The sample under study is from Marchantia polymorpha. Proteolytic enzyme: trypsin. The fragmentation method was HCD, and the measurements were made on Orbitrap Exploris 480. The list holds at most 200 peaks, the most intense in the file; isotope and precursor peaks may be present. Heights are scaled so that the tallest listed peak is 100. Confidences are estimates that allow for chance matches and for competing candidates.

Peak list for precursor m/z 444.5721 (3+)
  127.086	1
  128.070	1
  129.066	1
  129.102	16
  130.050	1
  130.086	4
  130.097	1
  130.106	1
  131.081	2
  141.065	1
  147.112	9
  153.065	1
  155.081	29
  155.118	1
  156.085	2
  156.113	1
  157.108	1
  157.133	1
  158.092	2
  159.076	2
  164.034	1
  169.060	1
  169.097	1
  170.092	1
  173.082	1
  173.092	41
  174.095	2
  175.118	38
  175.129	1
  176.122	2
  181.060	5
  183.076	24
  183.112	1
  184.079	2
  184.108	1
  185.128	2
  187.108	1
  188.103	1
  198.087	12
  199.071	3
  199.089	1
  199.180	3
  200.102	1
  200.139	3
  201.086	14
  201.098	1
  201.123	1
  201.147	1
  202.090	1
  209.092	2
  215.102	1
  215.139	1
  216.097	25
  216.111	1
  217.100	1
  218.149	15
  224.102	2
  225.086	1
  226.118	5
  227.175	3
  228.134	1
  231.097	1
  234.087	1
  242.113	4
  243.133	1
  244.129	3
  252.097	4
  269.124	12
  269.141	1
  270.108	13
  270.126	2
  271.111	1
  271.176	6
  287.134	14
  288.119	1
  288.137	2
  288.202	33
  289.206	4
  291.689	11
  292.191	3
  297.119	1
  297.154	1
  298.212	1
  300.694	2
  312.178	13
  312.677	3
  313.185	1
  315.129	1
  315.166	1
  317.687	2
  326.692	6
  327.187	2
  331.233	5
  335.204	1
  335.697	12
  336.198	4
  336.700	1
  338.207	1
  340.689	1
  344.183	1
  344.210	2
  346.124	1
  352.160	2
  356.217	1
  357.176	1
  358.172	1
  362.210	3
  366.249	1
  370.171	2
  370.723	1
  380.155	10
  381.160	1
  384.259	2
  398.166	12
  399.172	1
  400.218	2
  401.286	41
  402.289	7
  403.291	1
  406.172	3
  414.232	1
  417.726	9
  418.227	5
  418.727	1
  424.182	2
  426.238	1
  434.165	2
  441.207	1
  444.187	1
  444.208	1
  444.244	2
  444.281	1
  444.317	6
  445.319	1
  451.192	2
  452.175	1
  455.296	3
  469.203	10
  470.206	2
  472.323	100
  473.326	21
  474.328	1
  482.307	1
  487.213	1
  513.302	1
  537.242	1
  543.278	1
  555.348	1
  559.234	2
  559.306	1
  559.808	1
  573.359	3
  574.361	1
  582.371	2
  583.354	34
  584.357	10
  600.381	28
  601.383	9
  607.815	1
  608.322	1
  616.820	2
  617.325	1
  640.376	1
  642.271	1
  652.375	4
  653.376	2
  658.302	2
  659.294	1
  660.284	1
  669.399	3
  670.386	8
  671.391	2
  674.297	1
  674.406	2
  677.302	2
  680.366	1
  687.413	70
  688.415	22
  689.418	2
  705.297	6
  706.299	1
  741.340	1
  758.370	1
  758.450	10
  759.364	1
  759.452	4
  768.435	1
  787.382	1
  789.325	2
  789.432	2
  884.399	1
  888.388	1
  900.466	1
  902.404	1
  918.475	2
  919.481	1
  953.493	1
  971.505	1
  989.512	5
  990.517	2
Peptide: VDKAEDTELIAK (prob. 0.90)
Modifications: none | Theoretical neutral mass: 1330.6980 Da | Precursor mass error: -2.7 ppm | Explained intensity: 9% | Backbone bonds with an ion: 11 of 11 | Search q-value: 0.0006 | Termini: one end was not made by the enzyme
Assignments: 129.102 y1-18, 130.086 y1-17, 147.112 y1, 187.108 a2, 200.139 y2-18, 201.123 y2-17, 215.102 b2, 218.149 y2, 331.233 y3, 414.232 b4, 543.278 b5, 555.348 y5-18, 559.306 y10(2+), 559.808 y10(2+) M+1, 573.359 y5, 574.361 y5 M+1, 607.815 y11-18(2+), 608.322 y11-18(2+) M+1, 616.820 y11(2+), 617.325 y11(2+) M+1, 658.302 b6, 674.406 y6, 741.340 b7-18, 789.432 y7, 888.388 b8, 900.466 y8-18, 918.475 y8, 919.481 y8 M+1, 971.505 y9-18, 989.512 y9, 990.517 y9 M+1